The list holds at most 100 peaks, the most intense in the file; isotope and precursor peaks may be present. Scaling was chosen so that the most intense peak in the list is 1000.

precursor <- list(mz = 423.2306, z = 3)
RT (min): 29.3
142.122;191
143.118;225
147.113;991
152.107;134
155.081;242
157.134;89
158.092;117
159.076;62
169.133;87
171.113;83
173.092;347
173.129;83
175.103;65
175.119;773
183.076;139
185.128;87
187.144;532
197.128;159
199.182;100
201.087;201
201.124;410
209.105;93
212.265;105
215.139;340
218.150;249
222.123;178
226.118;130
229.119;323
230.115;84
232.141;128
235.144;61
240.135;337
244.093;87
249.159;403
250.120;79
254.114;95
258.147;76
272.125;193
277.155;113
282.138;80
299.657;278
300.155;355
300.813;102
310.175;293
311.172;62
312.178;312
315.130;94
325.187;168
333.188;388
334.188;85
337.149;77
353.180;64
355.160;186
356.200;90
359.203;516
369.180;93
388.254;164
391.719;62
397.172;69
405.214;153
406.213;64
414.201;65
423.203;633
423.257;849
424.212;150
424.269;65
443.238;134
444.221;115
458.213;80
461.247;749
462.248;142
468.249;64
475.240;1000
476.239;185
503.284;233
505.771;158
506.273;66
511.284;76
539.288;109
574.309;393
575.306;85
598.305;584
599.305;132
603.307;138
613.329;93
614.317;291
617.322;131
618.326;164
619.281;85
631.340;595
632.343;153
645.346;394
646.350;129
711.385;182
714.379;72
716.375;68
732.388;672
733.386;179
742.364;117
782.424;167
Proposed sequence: EKDLALHQTGR
Conf.: 99%
Modifications: none
Calculated monoisotopic mass: 1266.6680 Da
Error: +1.5 ppm
Explained intensity: 26%
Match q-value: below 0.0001
From protein: L-2-hydroxyglutarate dehydrogenase, mitochondrial (L2hgdh, D3ZVS2)
Residues: 82-92
Taxon: Rattus norvegicus
Neutral mass: 1266.670 Da
Ions assigned:
175.119 → y1
461.247 → y4
598.305 → y5
333.188 → y3
300.155 → internal-DLA
240.135 → b2-H2O
299.657 → y5++
355.160 → b3-H2O
711.385 → y6
222.123 → y4-H2O++
782.424 → y7
505.771 → y9++
462.248 → y4 isotope
443.238 → y4-H2O
599.305 → y5 isotope
232.141 → y2
158.092 → y1-NH3
444.221 → y4-NH3
539.288 → b5-H2O
356.200 → y6++
334.188 → y3 isotope
258.147 → b2
506.273 → y9++ isotope
468.249 → b8++
391.719 → y7++

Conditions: Organism of origin: Rattus norvegicus. Sample conditions: strain: Sprague-Dawley; material: liver; treatment: none (standard diet alone); dose: 0 mg/kg body weight; medium: standard diet; time: 12 weeks. The protein sample was treated with trypsin for digestion. MS2 spectra: HCD, acquired on Q Exactive.